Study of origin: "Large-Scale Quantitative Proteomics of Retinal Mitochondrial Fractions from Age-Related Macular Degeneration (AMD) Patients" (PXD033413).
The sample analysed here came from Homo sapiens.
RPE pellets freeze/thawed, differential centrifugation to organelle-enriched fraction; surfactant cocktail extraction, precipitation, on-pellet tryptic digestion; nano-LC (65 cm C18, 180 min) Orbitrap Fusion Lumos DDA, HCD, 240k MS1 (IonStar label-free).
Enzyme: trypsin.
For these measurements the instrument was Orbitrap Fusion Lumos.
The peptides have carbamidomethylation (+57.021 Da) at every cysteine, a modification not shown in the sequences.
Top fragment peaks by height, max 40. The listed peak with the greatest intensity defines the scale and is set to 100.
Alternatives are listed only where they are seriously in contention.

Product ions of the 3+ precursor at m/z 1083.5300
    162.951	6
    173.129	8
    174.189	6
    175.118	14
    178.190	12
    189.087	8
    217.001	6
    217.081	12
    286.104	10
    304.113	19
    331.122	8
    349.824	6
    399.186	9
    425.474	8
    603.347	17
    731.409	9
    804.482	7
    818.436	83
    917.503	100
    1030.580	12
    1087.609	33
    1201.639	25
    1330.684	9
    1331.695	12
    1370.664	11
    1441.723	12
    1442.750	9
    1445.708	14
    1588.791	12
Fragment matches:
175.12 y(1) +R
603.35 y(5)
731.41 y(6) +Q
818.44 y(7) +S
917.50 y(8) +V
1030.58 y(9) +I
1087.61 y(10) +G
1201.64 y(11) +N
1330.68 y(12) +E
1445.71 y(13) +D
217.08 b(2) +SE
304.11 b(3) +S
1370.66 b(12)
1441.72 b(13) +A
1588.79 b(14) +F
286.10 b(3)-H2O
399.19 b(4)-H2O
189.09 a(2)
331.12 internal-SQD
1331.70 y(12) isotope
Candidate sequences:
- SESLQQNLLHGYAFSQDENGIVSQSEVIR: 99%
Bonds covered: 15 of 28 | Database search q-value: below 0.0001 | Source protein: Phospholipid-transporting ATPase IA (ATP8A1, Q9Y2Q0) | Residues: 1124-1152 | Observed mass: 3247.568 Da | Order not fixed by the main ion series: S1-E2, L4-Y12, S15-Q16, S25-I28